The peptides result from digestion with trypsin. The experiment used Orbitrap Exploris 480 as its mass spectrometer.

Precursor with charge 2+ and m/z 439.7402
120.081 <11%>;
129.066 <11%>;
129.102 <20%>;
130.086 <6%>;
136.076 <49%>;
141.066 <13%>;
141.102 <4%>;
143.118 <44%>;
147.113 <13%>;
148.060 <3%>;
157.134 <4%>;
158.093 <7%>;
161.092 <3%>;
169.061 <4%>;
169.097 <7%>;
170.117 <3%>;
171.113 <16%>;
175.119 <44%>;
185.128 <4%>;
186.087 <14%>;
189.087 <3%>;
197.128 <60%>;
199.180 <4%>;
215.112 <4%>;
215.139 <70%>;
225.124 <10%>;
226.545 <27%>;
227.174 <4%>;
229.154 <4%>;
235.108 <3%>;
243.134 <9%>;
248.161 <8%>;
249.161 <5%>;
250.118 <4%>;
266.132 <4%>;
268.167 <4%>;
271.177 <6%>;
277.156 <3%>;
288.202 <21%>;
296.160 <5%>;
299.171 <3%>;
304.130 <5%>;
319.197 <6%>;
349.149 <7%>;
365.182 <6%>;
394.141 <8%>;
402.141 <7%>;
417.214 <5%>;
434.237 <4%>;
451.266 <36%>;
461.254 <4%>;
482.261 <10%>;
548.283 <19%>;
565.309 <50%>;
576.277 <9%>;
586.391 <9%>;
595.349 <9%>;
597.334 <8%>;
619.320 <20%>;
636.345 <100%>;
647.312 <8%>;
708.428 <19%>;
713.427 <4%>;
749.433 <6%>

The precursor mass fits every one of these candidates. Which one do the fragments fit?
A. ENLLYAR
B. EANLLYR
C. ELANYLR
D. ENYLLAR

ELANYLR (C).

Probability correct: 0.99
Identified fragments:
mz,ion
175.12,y1 +R
288.20,y2 +L
451.27,y3 +Y
565.31,y4 +N
636.35,y5 +A
749.43,y6 +L
243.13,b2 +EL
158.09,y1-NH3
271.18,y2-NH3
434.24,y3-NH3
548.28,y4-NH3
619.32,y5-NH3
225.12,b2-H2O
296.16,b3-H2O
215.14,a2
157.13,internal-LA-CO
185.13,internal-LA
186.09,internal-AN
249.16,internal-YL-CO
277.16,internal-YL
299.17,internal-LAN
349.15,internal-ANY
136.08,imm Y
Probably mixed in: AVLLYATK (2+), giving y1 147.11, b2 171.11, y2 248.16, y3 319.20, y4 482.26, y5 595.35, y6 708.43